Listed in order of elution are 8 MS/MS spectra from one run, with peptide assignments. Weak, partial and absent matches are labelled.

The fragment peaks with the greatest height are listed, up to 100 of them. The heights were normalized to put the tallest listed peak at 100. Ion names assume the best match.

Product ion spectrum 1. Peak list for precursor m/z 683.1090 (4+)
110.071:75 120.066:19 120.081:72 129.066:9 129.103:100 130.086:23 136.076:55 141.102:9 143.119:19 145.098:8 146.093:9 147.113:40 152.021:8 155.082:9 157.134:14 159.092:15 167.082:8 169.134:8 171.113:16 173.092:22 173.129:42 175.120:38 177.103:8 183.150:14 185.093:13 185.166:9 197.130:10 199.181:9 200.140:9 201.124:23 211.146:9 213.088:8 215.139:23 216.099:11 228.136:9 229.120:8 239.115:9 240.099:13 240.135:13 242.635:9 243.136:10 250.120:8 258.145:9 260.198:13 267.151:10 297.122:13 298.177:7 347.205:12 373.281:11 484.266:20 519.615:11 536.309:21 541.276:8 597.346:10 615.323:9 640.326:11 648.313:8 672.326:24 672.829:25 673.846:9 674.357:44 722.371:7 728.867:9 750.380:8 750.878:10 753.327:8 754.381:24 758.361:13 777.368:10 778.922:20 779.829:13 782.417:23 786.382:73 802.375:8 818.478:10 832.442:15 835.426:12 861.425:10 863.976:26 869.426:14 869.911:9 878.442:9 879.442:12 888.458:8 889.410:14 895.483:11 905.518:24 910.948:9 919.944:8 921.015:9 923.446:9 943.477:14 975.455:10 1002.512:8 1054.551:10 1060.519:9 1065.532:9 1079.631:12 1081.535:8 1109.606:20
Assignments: 110.071 -> imm(H); 175.120 -> y1; 240.135 -> b2-H2O; 242.635 -> y4 2+; 258.145 -> b2; 347.205 -> y3; 484.266 -> y4; 519.615 -> y15 3+; 597.346 -> y5; 758.361 -> b6; 778.922 -> y15 2+; 782.417 -> y7; 863.976 -> y17 2+; 889.410 -> b7; 1002.512 -> b19 2+; 1079.631 -> y10
Ranking:
- KEIEEEMLGLGPDHAAILGQLHATR via the M+1 peak | almost certain

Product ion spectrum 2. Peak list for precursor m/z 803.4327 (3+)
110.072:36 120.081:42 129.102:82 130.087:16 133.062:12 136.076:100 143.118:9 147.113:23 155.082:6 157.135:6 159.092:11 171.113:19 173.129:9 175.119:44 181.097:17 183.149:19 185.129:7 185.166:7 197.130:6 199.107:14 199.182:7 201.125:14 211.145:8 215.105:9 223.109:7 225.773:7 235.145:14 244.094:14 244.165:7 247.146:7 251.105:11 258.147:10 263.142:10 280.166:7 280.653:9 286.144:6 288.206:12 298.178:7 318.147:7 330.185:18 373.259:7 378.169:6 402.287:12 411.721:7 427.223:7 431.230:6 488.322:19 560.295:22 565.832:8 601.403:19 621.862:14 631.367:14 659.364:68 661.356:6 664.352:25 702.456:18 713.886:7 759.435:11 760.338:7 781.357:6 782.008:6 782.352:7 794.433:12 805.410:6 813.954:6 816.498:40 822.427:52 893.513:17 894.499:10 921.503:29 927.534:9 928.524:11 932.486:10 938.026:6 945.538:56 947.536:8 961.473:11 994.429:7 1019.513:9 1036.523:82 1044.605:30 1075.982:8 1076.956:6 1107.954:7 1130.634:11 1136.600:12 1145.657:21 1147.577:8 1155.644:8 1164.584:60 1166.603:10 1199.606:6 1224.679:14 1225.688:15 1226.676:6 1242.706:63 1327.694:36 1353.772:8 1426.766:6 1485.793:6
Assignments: 120.081 -> imm(F); 136.076 -> imm(Y); 171.113 -> internal PT-CO; 173.129 -> internal TV-CO; 175.119 -> y1; 181.097 -> internal PT-H2O; 199.107 -> internal PT; 201.125 -> internal TV; 215.105 -> internal VD; 235.145 -> internal VY-CO; 244.094 -> internal DQ; 263.142 -> internal VY; 280.166 -> internal PTV-H2O; 280.653 -> b4 2+; 288.206 -> y2; 298.178 -> internal PTV; 330.185 -> b5 2+; 378.169 -> internal YVD; 411.721 -> b6 2+; 427.223 -> internal PTVE; 488.322 -> y4; 560.295 -> b4; 601.403 -> y5; 621.862 -> y11 2+; 631.367 -> a5; 659.364 -> b5; 702.456 -> y6; 794.433 -> a6; 805.410 -> b6-NH3; 816.498 -> y7; 822.427 -> b6; 921.503 -> b7; 927.534 -> y8-H2O; 945.538 -> y8; 1036.523 -> b8; 1044.605 -> y9; 1145.657 -> y10; 1164.584 -> b9; 1225.688 -> y11-NH3; 1242.706 -> y11; 1485.793 -> y13
Ranking:
- RFQQVYVDQPTVENTISILR via the M+2 peak | almost certain

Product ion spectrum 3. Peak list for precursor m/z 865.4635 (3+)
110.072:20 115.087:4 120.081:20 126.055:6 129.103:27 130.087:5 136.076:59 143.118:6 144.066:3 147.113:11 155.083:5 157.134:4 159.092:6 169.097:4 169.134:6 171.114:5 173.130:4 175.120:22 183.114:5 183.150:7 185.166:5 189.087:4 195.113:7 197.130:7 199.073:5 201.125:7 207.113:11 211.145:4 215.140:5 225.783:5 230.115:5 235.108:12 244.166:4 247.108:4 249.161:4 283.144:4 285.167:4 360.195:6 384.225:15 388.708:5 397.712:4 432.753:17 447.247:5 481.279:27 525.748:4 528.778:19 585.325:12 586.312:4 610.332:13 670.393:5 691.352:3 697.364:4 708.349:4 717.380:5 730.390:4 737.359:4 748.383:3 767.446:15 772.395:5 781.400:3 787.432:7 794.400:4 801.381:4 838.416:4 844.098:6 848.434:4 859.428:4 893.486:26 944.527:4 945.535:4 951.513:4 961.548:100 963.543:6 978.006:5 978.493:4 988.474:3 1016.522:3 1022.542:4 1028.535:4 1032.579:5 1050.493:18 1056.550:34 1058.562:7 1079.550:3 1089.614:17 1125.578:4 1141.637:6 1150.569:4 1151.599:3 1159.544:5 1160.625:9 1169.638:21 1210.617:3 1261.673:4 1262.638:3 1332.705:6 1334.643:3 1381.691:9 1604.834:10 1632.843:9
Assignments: 136.076 -> imm(Y); 143.118 -> internal AV-CO; 169.097 -> internal AP; 169.134 -> internal PV-CO; 171.114 -> internal AV; 175.120 -> y1; 183.150 -> internal PL-CO; 195.113 -> internal PP; 197.130 -> internal PV; 211.145 -> internal PL; 230.115 -> internal TAG; 285.167 -> b2; 360.195 -> internal PVY; 384.225 -> y7 2+; 388.708 -> b7-H2O 2+; 397.712 -> b7 2+; 432.753 -> y8 2+; 447.247 -> b8 2+; 481.279 -> y9 2+; 528.778 -> b9 2+; 585.325 -> b10 2+; 610.332 -> b5; 670.393 -> y6; 697.364 -> b6; 717.380 -> b12 2+; 767.446 -> y7; 772.395 -> b14-H2O 2+; 781.400 -> b14 2+; 893.486 -> b8; 944.527 -> y9-NH3; 945.535 -> y9-NH3 M+1; 961.548 -> y9; 1032.579 -> y10; 1056.550 -> b9; 1089.614 -> y11; 1141.637 -> a10; 1160.625 -> y12; 1169.638 -> b10; 1210.617 -> y23-NH3 2+; 1261.673 -> y13; 1332.705 -> b11; 1632.843 -> b15
Ranking:
- RQPLDSPVYIYTAGAPPPPAVLDR via the M+1 peak | almost certain

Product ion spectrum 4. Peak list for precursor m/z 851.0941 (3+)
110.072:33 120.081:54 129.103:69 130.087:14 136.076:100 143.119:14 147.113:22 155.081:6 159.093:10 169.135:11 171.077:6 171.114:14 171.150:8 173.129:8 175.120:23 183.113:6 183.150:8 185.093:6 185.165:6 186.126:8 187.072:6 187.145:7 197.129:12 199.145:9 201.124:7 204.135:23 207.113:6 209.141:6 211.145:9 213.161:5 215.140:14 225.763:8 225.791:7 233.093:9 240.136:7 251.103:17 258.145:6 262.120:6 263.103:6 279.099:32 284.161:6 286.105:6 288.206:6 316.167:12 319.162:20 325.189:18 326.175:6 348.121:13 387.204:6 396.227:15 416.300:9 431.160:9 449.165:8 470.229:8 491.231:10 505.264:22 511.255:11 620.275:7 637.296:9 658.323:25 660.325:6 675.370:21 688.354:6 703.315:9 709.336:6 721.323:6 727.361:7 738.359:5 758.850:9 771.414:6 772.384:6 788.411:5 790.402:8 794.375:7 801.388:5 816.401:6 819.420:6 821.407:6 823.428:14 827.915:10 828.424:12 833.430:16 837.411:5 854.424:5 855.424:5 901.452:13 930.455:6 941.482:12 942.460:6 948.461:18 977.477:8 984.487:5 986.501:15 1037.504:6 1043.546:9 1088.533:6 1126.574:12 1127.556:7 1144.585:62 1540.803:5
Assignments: 120.081 -> imm(F); 129.103 -> y1-H2O; 130.087 -> y1-NH3; 136.076 -> imm(Y); 143.119 -> internal LG-CO; 147.113 -> y1; 169.135 -> internal PV-CO; 171.114 -> internal LG; 173.129 -> internal IS-CO; 183.113 -> internal IS-H2O; 186.126 -> y2-H2O; 187.072 -> internal AD; 187.145 -> internal TL-CO; 197.129 -> internal PV; 201.124 -> internal IS; 204.135 -> y2; 215.140 -> internal TL; 240.136 -> internal VGT-H2O; 251.103 -> a2; 258.145 -> internal VGT; 279.099 -> b2; 319.162 -> y3; 348.121 -> b3-H2O; 431.160 -> internal FD[Dehydrated]AD; 449.165 -> b4-H2O; 470.229 -> internal PVGTD; 505.264 -> y5; 675.370 -> y7; 772.384 -> y8-H2O; 790.402 -> y8; 827.915 -> y17 2+; 828.424 -> y17 2+ M+1; 901.452 -> y18 2+; 930.455 -> y10-H2O; 948.461 -> y10; 986.501 -> y20 2+; 1126.574 -> y12-H2O; 1127.556 -> y12-NH3; 1144.585 -> y12; 1540.803 -> y16-NH3
Ranking:
- YDSTLGIFD[Dehydrated]ADVKPVGTDGISVDGK | about even
- YDSTLGIFDAD[Dehydrated]VKPVGTDGISVDGK | about even
Localization is not certain.

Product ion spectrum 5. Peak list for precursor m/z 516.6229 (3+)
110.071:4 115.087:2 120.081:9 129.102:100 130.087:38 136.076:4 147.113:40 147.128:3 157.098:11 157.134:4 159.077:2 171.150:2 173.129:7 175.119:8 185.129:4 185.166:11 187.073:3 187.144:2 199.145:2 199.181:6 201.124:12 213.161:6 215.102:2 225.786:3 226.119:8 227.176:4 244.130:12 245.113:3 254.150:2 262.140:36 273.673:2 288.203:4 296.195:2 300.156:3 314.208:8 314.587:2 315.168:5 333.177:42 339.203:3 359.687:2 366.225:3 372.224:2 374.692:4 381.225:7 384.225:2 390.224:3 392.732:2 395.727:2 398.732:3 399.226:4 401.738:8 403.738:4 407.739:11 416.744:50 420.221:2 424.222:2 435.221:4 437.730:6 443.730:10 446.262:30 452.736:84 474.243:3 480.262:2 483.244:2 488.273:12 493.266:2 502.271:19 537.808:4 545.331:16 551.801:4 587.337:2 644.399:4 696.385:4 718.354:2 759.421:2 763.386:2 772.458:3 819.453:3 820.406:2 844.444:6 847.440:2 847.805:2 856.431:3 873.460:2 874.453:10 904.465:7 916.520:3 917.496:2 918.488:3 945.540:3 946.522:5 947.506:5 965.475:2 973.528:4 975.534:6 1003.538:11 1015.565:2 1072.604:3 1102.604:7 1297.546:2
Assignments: 129.102 -> a2; 130.087 -> y1-NH3; 147.113 -> y1; 157.098 -> b2; 157.134 -> internal IA-CO; 159.077 -> internal AD-CO; 171.150 -> internal VV-CO; 173.129 -> internal SL-CO; 185.129 -> internal IA; 185.166 -> internal VI-CO; 187.073 -> internal AD; 199.145 -> internal VV; 199.181 -> internal LL-CO; 201.124 -> internal SL; 213.161 -> internal VI; 226.119 -> b3-H2O; 227.176 -> internal LL; 244.130 -> b3; 245.113 -> y2-NH3; 262.140 -> y2; 296.195 -> internal SLL-H2O; 300.156 -> internal IAD; 314.208 -> internal SLL; 315.168 -> y3-H2O; 333.177 -> y3; 339.203 -> b4-H2O; 399.226 -> internal VIAD; 446.262 -> y4; 474.243 -> y9-H2O 2+; 483.244 -> y9 2+; 545.331 -> y5; 587.337 -> y11-H2O 2+; 644.399 -> y6; 696.385 -> y13 2+; 763.386 -> y7-H2O; 904.465 -> b9; 1003.538 -> b10; 1102.604 -> b11
Ranking:
- GVSLLLPSDVVIADK + a sodium ion in place of a proton (+21.982 Da) (site open) | highly likely

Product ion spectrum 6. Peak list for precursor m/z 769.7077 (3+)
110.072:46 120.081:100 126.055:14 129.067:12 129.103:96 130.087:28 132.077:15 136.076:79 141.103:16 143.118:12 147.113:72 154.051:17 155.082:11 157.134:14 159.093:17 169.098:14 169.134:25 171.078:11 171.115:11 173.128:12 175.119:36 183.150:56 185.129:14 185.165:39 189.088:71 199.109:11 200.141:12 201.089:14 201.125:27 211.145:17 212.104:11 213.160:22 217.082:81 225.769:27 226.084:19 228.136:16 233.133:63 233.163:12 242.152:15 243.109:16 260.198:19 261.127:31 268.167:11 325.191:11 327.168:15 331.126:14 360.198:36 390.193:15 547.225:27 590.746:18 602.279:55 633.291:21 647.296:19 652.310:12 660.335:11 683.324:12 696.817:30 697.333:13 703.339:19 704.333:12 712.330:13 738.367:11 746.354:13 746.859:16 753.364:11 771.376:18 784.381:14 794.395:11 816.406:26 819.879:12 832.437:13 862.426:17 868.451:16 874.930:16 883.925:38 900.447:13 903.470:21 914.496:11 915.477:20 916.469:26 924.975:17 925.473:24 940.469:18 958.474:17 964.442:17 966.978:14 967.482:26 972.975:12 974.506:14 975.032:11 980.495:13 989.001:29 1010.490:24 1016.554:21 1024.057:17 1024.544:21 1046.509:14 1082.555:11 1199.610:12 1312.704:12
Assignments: 129.103 -> y1-H2O; 130.087 -> y1-NH3; 147.113 -> y1; 189.088 -> a2; 217.082 -> b2; 331.126 -> b3; 390.193 -> y3; 602.279 -> y5; 703.339 -> y6; 816.406 -> y7; 874.930 -> y16-H2O 2+; 883.925 -> y16 2+; 915.477 -> y8; 940.469 -> b9; 980.495 -> y18-NH3 2+; 989.001 -> y18 2+
Ranking:
- SENPISLQADSLVVLTPDQDK and a potassium ion in place of a proton (+37.956 Da), position not fixed by the fragments | highly likely

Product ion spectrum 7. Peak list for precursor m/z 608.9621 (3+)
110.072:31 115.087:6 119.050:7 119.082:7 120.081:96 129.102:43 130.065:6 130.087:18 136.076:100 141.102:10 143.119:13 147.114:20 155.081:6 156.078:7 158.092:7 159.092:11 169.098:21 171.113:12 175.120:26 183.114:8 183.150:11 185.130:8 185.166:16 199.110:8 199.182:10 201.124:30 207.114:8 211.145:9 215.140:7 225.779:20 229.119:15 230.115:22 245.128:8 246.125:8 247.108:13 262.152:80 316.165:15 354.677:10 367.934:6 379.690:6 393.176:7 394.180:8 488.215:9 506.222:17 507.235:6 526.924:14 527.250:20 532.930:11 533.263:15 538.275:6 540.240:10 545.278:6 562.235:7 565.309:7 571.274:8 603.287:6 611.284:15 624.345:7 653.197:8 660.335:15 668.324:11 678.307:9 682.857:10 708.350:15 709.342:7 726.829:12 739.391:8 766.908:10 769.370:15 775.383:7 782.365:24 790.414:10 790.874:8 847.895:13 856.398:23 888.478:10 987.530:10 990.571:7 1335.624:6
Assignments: 136.076 -> imm(Y); 158.092 -> y1-NH3; 175.120 -> y1; 201.124 -> a2; 229.119 -> b2; 245.128 -> y2-NH3; 262.152 -> y2; 488.215 -> y4-H2O; 506.222 -> y4; 532.930 -> y13 3+; 533.263 -> y13 3+ M+1; 540.240 -> y9 2+; 603.287 -> precursor-NH3 3+; 678.307 -> y11 2+; 856.398 -> y14 2+
Ranking:
- LDQLIYIPLPDEDSR with a calcium ion in place of two protons (+37.947 Da); the site is not settled | highly likely

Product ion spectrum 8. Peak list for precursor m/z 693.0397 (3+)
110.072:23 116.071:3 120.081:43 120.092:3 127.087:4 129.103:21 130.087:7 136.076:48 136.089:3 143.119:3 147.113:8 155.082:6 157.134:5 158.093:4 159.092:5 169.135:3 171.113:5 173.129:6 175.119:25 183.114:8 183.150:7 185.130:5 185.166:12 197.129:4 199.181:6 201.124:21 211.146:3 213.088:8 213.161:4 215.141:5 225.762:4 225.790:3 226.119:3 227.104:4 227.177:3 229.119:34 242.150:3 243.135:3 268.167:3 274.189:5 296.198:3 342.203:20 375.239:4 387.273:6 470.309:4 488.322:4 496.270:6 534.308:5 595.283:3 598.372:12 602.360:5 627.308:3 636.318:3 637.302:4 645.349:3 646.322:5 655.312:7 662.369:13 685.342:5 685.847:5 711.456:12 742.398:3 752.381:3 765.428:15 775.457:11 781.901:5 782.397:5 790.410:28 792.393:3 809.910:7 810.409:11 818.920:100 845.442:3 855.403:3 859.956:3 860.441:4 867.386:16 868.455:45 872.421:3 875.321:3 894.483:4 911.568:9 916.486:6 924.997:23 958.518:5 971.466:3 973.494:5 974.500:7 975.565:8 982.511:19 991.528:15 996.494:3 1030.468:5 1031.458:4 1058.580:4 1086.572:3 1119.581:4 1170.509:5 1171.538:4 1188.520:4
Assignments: 127.087 -> internal GP-CO; 136.076 -> imm(Y); 155.082 -> internal GP; 158.093 -> y1-NH3; 175.119 -> y1; 183.150 -> internal PI-CO; 185.166 -> internal LV-CO; 199.181 -> internal LL-CO; 201.124 -> a2; 211.146 -> internal PI; 213.161 -> internal LV; 226.119 -> internal QP; 227.104 -> internal PE; 227.177 -> internal LL; 229.119 -> b2; 268.167 -> internal GPI; 342.203 -> b3; 375.239 -> y3; 470.309 -> y4-H2O; 488.322 -> y4; 496.270 -> y8 2+; 602.360 -> y5; 685.342 -> y11 2+; 685.847 -> y11 2+ M+1; 765.428 -> y6; 781.901 -> y13-NH3 2+; 782.397 -> y13-NH3 2+ M+1; 790.410 -> y13 2+; 809.910 -> y14-H2O 2+; 810.409 -> y14-NH3 2+; 818.920 -> y14 2+; 868.455 -> y15 2+; 916.486 -> y16-NH3 2+; 924.997 -> y16 2+; 958.518 -> b9; 974.500 -> y8-NH3; 982.511 -> y17 2+; 991.528 -> y8; 1119.581 -> y9
Ranking:
- LDLVGPIVEQPEYNLLSR plus a sodium ion in place of a proton (+21.982 Da), site not determined | highly likely

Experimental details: Cleaved with trypsin. Dissociation method: HCD.